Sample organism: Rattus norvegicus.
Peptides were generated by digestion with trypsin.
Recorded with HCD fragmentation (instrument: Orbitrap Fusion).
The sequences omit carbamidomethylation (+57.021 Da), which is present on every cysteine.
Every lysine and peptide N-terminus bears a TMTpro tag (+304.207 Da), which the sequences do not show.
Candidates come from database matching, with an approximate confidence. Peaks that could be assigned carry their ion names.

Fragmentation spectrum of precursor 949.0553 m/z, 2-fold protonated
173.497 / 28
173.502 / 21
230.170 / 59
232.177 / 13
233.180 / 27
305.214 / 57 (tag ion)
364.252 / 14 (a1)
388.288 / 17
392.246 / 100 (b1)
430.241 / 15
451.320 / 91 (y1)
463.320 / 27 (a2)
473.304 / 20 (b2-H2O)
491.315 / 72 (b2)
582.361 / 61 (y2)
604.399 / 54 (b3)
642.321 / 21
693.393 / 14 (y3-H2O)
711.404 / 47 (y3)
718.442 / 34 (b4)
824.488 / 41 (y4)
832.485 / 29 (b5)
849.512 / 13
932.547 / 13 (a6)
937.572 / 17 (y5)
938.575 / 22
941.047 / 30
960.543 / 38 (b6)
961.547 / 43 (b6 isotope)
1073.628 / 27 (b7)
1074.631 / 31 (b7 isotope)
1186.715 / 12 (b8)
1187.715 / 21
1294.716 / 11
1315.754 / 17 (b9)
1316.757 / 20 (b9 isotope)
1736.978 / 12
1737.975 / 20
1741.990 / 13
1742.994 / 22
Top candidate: SVLNNQLLEMK 0.99
Modifications: only the fixed ones | Monoisotopic mass: 1896.1000 Da | Error: -2.1 ppm | Matched intensity: 71% | Bond coverage: 10 of 10 | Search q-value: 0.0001 | Order not shown by the fragments: none